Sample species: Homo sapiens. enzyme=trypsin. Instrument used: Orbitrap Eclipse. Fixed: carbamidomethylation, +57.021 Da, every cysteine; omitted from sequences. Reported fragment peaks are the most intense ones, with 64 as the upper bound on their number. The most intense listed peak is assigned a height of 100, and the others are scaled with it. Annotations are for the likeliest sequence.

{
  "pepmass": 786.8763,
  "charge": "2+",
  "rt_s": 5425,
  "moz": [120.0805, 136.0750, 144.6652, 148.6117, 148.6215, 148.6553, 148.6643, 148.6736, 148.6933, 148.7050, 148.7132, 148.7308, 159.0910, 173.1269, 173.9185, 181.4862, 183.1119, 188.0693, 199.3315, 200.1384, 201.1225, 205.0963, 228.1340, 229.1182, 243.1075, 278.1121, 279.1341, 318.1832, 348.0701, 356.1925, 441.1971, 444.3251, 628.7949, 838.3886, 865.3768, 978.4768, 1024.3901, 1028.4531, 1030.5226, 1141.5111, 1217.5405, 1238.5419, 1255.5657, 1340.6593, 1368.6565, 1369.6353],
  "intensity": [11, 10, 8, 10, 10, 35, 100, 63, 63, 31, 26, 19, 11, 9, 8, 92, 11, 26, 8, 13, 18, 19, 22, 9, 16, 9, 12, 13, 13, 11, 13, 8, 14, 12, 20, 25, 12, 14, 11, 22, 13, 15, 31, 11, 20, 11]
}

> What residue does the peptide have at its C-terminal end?
The residue is tryptophan (W).

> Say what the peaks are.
[(205.0963, "y1 +W"), (318.1832, "y2 +L"), (1217.5405, "y9"), (228.1340, "b2 +LN"), (356.1925, "b3 +Q"), (865.3768, "b7"), (978.4768, "b8 +I"), (1141.5111, "b9 +Y"), (1255.5657, "b10 +N"), (1368.6565, "b11 +L"), (1238.5419, "b10-NH3"), (200.1384, "a2"), (1340.6593, "a11"), (136.0750, "immonium Y"), (159.0910, "immonium W")]

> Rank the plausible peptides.
LNQENEHIYNLW (confidence 99%)

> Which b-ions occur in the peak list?
b2, b3, b7, b8, b9, b10 and b11.

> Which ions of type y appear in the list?
y1, y2 and y9.

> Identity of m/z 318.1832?
m/z 318.1832 is assigned as y2, that is, the last 2 residues (LW), charge 1+.